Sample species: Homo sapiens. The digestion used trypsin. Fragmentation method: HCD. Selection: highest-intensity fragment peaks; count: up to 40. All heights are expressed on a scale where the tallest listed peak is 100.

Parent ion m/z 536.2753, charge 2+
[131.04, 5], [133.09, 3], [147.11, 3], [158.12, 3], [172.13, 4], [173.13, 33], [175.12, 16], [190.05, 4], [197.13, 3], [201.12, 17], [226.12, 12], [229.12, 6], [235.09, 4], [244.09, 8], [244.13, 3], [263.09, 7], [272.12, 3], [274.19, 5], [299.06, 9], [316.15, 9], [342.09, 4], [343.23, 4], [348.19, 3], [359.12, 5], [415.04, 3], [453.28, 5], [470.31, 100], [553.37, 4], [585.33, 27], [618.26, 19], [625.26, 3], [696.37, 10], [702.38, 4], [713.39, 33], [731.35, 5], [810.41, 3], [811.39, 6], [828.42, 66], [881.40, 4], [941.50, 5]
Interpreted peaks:
131.04,b1
175.12,y1
197.13,int. PV
201.12,int. LD-28
226.12,b2-18
229.12,int. LD
244.09,int. DQ
244.13,b2
274.19,y2
348.19,y6-18^2
359.12,int. DQD
453.28,y4-17
470.31,y4
585.33,y5
696.37,y6-17
713.39,y6
810.41,y7-18
811.39,y7-17
828.42,y7
941.50,y8
Best match: [+43.0058]-SLDQDPVVR
Confidence: firm
Mods: carbamylation on the N-terminus | Calculated monoisotopic mass: 1070.5356 Da | Error: +0.4 ppm | Bond coverage: 7 of 8 | Protein: Heat shock protein 105 kDa (HSPH1, Q92598) | Position in protein: 773-781